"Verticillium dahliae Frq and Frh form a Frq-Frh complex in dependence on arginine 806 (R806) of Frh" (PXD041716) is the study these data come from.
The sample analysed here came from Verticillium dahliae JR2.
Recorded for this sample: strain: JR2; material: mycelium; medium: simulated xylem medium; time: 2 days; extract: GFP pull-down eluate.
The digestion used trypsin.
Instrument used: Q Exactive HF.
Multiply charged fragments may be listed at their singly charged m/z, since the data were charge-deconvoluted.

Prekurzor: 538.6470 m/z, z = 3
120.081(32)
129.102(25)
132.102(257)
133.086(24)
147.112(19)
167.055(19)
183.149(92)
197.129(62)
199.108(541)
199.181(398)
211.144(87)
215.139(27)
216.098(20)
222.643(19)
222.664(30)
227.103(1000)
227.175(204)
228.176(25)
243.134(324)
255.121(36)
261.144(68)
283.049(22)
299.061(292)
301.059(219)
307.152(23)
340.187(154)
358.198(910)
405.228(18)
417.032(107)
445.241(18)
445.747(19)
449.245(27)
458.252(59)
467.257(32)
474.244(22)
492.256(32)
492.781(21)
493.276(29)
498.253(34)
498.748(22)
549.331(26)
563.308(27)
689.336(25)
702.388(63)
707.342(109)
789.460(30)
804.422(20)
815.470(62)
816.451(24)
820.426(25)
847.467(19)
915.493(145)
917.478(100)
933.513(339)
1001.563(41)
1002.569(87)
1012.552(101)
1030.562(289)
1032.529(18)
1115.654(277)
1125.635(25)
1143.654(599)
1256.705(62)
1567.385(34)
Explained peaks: 227.10: int. PE; 358.20: y3; 1143.65: b11; 199.11: int. PE-CO; 199.18: a2; 933.51: b9; 243.13: y2-H2O; 1030.56: b10; 1115.65: a11; 132.10: y1; 227.18: b2; 340.19: y3-H2O; 915.49: b9-H2O; 1012.55: b10-H2O; 183.15: int. PL-CO; 1002.57: a10; 211.14: int. PL; 261.14: y2; 197.13: int. LT-H2O; 458.25: b9-H2O++; 467.26: b9++; 492.26: int. PLHGS; 789.46: b7; 215.14: int. LT; 228.18: b2 isotope; 1125.64: b11-H2O; 216.10: int. TN
Ranked matches: {"LLTNPLHGSPLLPEL": "99%"}
Modified residues: none
Calculated mass: 1612.9188 Da
Mass error: +0.2 ppm
Bond coverage: 8 of 14
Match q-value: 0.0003
Cleavage: one end was not made by the enzyme